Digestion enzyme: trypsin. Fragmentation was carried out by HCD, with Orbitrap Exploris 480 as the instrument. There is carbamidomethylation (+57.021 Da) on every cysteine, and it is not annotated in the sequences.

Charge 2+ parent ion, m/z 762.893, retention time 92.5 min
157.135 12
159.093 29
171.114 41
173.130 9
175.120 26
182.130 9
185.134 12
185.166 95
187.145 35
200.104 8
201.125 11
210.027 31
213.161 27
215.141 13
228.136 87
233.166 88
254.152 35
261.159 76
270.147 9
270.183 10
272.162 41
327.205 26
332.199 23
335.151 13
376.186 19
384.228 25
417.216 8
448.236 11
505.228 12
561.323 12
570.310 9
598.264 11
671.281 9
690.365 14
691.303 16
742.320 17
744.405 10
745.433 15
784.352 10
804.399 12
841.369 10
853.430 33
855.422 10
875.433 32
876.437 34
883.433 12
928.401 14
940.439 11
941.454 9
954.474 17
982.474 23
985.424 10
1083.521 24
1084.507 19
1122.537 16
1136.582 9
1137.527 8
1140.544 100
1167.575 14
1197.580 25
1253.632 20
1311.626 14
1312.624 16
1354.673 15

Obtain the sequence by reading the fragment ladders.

The precursor is at m/z 762.893, its charge is 2+, and its neutral mass is 1523.771 Da.

y series, read from the C-terminus, starting from water plus a proton (19.018):
y1 175.120: +156.102 = R
y2 335.151: +160.031 = C(+57.02)
y3 448.236: +113.085 = L/I
y4 561.323: +113.087 = L/I
y5 690.365: +129.042 = E
y6 853.430: +163.065 = Y
y7 982.474: +129.044 = E
y8 1083.521: +101.047 = T
y9 1140.544: +57.023 = G
y10 1253.632: +113.088 = L/I
y11 1354.673: +101.041 = T
Going from the last y ion to the whole peptide (MH+): 170.11 = a gap, perhaps A + V, or G + L/I

b ladder as read from the N-terminus, with a proton (1.007) as the base:
b2 171.114: +170.107 = a gap, perhaps A + V, or G + L/I
b3 272.162: +101.048 = T

Partial sequence: {170.107}TLGTEYELLCR. L = Leu or Ile.

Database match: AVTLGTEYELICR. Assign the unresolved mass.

AV accounts for the 170.107 gap (calc. 170.106).
Its calculated mass is 1523.765 Da, and the precursor gives 1523.771.

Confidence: secure
Identified fragments: 171.114 b2; 175.120 y1; 254.152 b3-18; 272.162 b3; 335.151 y2; 448.236 y3; 561.323 y4; 690.365 y5; 853.430 y6; 982.474 y7; 1083.521 y8; 1122.537 y9-18; 1140.544 y9; 1253.632 y10; 1354.673 y11